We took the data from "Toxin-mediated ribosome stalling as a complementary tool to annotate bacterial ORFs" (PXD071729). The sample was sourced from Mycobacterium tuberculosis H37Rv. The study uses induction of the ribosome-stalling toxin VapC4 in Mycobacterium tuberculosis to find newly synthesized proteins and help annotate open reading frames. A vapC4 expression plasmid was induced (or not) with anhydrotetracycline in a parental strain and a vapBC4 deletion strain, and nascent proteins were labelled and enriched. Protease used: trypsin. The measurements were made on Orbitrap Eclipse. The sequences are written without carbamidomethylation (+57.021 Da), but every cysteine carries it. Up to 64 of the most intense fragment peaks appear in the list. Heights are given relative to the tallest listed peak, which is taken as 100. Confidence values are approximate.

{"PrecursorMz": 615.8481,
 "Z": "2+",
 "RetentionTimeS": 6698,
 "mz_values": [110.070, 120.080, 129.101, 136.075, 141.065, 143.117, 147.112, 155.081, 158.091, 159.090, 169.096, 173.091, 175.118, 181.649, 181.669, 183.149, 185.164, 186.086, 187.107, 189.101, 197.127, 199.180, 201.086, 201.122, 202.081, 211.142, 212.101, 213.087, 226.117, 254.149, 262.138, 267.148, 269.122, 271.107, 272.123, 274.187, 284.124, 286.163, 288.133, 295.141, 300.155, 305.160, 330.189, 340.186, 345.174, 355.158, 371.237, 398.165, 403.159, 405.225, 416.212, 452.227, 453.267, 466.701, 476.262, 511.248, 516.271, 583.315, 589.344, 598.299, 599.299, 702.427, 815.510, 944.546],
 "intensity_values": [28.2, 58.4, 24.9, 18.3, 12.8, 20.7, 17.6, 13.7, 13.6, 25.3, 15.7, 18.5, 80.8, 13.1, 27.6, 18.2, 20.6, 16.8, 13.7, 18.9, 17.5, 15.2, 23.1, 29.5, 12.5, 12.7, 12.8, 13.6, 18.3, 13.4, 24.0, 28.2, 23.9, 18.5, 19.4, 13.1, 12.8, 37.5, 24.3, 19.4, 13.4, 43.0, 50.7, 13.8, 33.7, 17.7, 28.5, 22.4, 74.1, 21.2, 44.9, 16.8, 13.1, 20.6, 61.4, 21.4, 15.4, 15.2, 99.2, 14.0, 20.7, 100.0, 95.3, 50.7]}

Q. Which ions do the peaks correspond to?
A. y1 175.12, y2 274.19, y3 405.23, y4 476.26, y5 589.34, y6 702.43, y7 815.51, y8 944.55, b3 186.09, b4-H2O 269.12, b5-H2O 398.17, b6-H2O 511.25, a3 158.09

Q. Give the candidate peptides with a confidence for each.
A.
1) GGATELLLAMVR | confident, 99%